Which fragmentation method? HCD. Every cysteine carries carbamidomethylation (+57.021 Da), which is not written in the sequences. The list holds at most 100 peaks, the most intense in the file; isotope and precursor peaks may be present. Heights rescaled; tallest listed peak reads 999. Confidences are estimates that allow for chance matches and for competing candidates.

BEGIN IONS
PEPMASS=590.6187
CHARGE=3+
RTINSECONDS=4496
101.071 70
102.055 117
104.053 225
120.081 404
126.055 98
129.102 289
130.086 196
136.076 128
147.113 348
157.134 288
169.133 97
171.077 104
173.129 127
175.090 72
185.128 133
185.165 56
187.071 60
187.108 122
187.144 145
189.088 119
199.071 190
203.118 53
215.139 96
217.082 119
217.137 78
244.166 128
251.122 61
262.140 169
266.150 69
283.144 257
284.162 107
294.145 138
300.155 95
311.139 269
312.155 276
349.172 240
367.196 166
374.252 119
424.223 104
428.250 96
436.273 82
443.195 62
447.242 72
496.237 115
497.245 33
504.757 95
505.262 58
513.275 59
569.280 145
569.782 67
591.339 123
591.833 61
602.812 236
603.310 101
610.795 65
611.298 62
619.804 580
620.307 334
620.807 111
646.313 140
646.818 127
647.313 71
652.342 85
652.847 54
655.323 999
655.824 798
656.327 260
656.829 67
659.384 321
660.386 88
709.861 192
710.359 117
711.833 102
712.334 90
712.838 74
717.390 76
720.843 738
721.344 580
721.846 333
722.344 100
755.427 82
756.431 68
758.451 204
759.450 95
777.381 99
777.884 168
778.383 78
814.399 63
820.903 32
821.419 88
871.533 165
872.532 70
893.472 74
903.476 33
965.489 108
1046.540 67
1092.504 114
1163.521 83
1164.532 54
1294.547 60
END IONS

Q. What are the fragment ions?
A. 147.113 y1 | 262.140 y2 | 349.172 y3 | 175.090 y3 2+ | 496.237 y4 | 893.472 y7 | 447.242 y7 2+ | 504.757 y8 2+ | 569.280 y9 2+ | 619.804 y10 2+ | 655.323 y11 2+ | 720.843 y12 2+ | 777.381 y13 2+ | 820.903 y14 2+ | 217.082 b2 | 129.102 y1-H2O | 130.086 y1-NH3 | 610.795 y10-H2O 2+ | 646.313 y11-H2O 2+ | 711.833 y12-H2O 2+ | 199.071 b2-H2O | 312.155 b3-H2O | 443.195 b4-H2O | 102.055 a1 | 189.088 a2 | 513.275 internal DRQL | 101.071 immonium Q | 104.053 immonium M | 120.081 immonium F | 497.245 y4 13C | 505.262 y8 2+ 13C | 569.782 y9 2+ 13C | 611.298 y10-H2O 2+ 13C | 620.307 y10 2+ 13C | 620.807 y10 2+ 13C2 | 646.818 y11-H2O 2+ 13C | 655.824 y11 2+ 13C | 656.327 y11 2+ 13C2 | 656.829 y11 2+ 13C3 | 712.334 y12-H2O 2+ 13C | 712.838 y12-H2O 2+ 13C2 | 721.344 y12 2+ 13C | 721.846 y12 2+ 13C2 | 722.344 y12 2+ 13C3 | 777.884 y13 2+ 13C | 778.383 y13 2+ 13C2

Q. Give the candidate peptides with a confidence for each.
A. ESIMATEDRQLFSDK
Estimated probability: 99%
Other candidates: none close

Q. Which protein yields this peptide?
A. Carbamoyl-phosphate synthase [ammonia], mitochondrial (CPS1, P31327), residues 539 to 553.